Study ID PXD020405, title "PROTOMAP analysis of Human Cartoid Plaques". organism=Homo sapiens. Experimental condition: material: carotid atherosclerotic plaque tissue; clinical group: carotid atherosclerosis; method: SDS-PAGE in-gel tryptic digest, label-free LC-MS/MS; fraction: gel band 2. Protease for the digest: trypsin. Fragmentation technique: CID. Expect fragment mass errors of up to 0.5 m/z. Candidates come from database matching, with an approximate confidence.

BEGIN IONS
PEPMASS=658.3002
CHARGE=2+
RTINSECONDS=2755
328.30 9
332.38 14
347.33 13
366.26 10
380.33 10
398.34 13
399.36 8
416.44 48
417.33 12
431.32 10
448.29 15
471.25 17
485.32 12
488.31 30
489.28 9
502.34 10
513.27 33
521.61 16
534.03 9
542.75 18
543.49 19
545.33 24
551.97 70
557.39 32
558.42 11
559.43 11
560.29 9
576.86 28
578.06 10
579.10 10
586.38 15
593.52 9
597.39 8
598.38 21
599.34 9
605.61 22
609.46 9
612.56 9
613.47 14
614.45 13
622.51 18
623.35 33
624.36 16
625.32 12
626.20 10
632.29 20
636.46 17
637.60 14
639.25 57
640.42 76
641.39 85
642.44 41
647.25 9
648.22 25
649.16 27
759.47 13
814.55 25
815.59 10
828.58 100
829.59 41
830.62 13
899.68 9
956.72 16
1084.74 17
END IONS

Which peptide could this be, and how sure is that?
AC[Carbamidomethyl]QGAPC[Propionamide]PIDGR
Est. probability: 90%

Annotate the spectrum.
- 332.38: a3
- 347.33: y3
- 471.25: b5-NH3
- 488.31: b5
- 489.28: b5 isotope
- 557.39: y5
- 558.42: y5 isotope
- 759.47: b7
- 828.58: y7
- 829.59: y7 isotope
- 899.68: y8
- 956.72: y9
- 1084.74: y10 or b10

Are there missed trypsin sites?
No site was missed.

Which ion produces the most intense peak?
m/z 828.58 corresponds to y7, i.e. the last 7 residues (PCPIDGR), charge 1+.